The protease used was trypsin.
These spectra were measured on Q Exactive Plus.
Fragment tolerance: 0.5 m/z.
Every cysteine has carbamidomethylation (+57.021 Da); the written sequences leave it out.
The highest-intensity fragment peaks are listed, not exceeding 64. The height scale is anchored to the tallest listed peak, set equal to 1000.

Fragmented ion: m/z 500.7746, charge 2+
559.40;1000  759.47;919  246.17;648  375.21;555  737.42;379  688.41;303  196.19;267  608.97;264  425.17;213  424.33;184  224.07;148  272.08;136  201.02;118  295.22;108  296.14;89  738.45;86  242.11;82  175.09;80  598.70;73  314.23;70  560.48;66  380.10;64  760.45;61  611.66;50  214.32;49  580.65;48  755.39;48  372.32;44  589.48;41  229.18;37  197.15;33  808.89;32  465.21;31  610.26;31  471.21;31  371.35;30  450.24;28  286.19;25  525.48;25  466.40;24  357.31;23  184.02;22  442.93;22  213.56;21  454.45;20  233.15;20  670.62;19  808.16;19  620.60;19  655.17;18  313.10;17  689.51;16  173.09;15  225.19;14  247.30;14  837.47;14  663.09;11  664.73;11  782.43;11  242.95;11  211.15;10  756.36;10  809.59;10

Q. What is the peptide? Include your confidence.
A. QIAEALEAR
Assignment confidence: high, 99%
Competing matches: none found

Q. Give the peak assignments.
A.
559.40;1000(y5)  759.47;919(y7)  246.17;648(y2)  375.21;555(y3)  737.42;379(b7-H2O)  688.41;303(y6)  196.19;267(unknown)  608.97;264(unknown)  425.17;213(b4-NH3)  424.33;184(b4-H2O)  224.07;148(b2-H2O)  272.08;136(unknown)  201.02;118(unknown)  295.22;108(b3-H2O)  296.14;89(unknown)  738.45;86(b7-H2O isotope)  242.11;82(b2)  175.09;80(y1)  598.70;73(unknown)  314.23;70(unknown)  560.48;66(y5 isotope)  380.10;64(unknown)  760.45;61(y7 isotope)  611.66;50(unknown)  214.32;49(a2)  580.65;48(unknown)  755.39;48(b7)  372.32;44(unknown)  589.48;41(unknown)  229.18;37(y2-NH3)  197.15;33(unknown)  808.89;32(unknown)  465.21;31(unknown)  610.26;31(unknown)  471.21;31(y4-NH3)  371.35;30(unknown)  450.24;28(unknown)  286.19;25(unknown)  525.48;25(unknown)  466.40;24(unknown)  357.31;23(unknown)  184.02;22(unknown)  442.93;22(unknown)  213.56;21(unknown)  454.45;20(unknown)  233.15;20(unknown)  670.62;19(unknown)  808.16;19(unknown)  620.60;19(unknown)  655.17;18(unknown)  313.10;17(unknown)  689.51;16(y6 isotope)  173.09;15(unknown)  225.19;14(unknown)  247.30;14(unknown)  837.47;14(unknown)  663.09;11(unknown)  664.73;11(unknown)  782.43;11(unknown)  242.95;11(unknown)  211.15;10(unknown)  756.36;10(b7 isotope)  809.59;10(unknown)